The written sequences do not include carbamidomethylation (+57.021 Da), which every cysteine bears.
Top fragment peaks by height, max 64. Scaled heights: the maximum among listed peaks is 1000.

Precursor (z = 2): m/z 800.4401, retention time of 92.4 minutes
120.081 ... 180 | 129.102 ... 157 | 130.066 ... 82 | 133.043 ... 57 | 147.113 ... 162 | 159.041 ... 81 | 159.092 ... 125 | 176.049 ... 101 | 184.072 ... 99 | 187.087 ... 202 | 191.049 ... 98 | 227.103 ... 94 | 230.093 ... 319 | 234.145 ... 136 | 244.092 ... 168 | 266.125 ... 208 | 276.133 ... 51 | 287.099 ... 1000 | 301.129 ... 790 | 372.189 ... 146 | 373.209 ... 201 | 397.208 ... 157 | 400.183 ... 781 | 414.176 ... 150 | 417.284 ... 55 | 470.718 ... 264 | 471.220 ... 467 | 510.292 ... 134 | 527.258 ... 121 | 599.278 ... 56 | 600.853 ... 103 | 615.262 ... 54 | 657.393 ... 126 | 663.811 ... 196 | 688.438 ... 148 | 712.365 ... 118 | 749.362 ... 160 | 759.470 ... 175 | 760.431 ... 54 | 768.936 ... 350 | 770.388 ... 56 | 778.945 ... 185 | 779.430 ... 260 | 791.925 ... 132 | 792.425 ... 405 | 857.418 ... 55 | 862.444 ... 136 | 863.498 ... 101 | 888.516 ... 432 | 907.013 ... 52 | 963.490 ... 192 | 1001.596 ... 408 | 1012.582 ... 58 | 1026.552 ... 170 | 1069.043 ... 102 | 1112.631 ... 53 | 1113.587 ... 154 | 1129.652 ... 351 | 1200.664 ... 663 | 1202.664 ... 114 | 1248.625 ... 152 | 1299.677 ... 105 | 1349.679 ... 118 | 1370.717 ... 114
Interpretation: (carb)-DQIAQLEASLAAAKK (prob. 99%)
Mods: carbamylation on the N-terminus | Molecular formula: C68H118N20O24 | Theoretical neutral mass: 1598.8628 Da | Cleavages seen: 10 of 14 | From protein: Lamin-B1 (LMNB1, P20700) | Location: 168-182 | Residues the ladder does not order: S9-A11, A12-K14
Assigned peaks: y1 147.113; y4 417.284; y7 688.438; y8 759.470; y9 888.516; y10 1001.596; y11 1129.652; y12(2+) 600.853; y13(2+) 657.393; b1 159.041; b2 287.099; b3 400.183; b4 471.220; b5 599.278; b6 712.365; y1-18 129.102; y11-17 1112.631; a3 372.189; p-17(2+) 791.925

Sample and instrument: organism=Homo sapiens. The sample: strain: U2OS; treatment: hydroxyurea; time: 2 h; extract: His10-SUMO-2 conjugate purification (denaturing). Digestion enzyme: trypsin. Ion dissociation was performed by HCD.